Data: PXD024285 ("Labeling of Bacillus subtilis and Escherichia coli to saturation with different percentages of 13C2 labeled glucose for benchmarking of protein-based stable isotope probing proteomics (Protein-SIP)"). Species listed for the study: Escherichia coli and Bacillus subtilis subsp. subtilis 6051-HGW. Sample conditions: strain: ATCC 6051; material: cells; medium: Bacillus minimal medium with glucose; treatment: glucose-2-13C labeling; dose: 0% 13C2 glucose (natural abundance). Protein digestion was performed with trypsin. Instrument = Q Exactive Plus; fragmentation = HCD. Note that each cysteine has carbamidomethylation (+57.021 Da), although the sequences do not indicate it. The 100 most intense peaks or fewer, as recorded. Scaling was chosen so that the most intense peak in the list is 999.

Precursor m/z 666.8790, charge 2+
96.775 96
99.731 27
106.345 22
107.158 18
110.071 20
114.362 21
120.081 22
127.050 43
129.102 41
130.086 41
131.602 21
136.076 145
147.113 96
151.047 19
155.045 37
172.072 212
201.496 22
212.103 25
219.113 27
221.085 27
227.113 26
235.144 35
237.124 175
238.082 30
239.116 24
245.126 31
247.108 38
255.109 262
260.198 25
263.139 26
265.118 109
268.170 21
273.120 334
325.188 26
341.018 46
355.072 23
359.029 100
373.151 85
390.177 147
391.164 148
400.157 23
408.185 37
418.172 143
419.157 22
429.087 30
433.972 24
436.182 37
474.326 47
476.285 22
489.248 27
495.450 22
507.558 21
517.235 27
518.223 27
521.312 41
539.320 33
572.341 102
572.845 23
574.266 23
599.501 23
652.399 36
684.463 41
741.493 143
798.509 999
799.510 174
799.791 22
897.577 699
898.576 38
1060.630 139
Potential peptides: {"GNTYVGGPITLIK": "99%"}
Mods: none | Formula: C61H101N15O18 | Calculated monoisotopic mass: 1331.7449 Da | Cleavages seen: 9 of 12 | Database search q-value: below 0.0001 | From protein: Sulfate adenylyltransferase (sat, O34764) | Organism: Bacillus subtilis | Precursor neutral mass: 1331.743 Da | Order not shown by the fragments: G1-N2, P8-I9, T10-L11
Annotated peaks:
129.102  y1-18
130.086  y1-17
136.076  imm Y
147.113  y1
155.045  b2-17
172.072  b2
212.103  int(GGP)
235.144  int(YV-28)
237.124  int(TY-28)
245.126  a3
247.108  int(TY-18)
255.109  b3-18
260.198  y2
263.139  int(YV)
265.118  int(TY)
273.120  b3
325.188  int(GGPI)
408.185  a4
418.172  b4-18
419.157  b4-17
436.182  b4
474.326  y4
517.235  b5-18
518.223  b5-17
572.341  y11-18(2+)
572.845  y11-18(2+) iso1
574.266  b6-18
684.463  y6
741.493  y7
798.509  y8
799.510  y8 iso1
897.577  y9
898.576  y9 iso1
1060.630  y10